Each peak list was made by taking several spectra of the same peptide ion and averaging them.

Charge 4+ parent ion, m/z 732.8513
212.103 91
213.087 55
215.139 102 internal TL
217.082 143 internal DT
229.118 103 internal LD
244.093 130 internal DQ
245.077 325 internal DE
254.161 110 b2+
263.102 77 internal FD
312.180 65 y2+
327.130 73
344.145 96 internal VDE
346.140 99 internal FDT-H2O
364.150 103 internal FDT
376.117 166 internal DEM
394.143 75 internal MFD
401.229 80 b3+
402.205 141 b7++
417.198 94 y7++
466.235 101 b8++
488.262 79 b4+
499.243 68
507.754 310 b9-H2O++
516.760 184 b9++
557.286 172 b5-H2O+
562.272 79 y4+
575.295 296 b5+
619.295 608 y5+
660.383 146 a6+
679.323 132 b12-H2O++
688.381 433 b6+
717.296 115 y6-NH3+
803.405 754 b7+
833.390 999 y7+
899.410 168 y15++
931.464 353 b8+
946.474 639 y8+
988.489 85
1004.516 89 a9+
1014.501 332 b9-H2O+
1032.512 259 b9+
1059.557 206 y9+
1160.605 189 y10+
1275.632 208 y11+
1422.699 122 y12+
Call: RPFSSLDQTVDEMFDTLLVN[Deamidated]GSYHR
Match confidence: almost certain, 99%
Modified residues: deamidation on N20 | Monoisotopic mass: 2927.3760 Da | Backbone bonds with an ion: 18 of 24 | Protein: PEP-dependent dihydroxyacetone kinase, dihydroxyacetone-binding subunit DhaK (dhaK, P76015) | Residues: 226-250

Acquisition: Organism of origin: Escherichia coli. Which fragmentation method? HCD.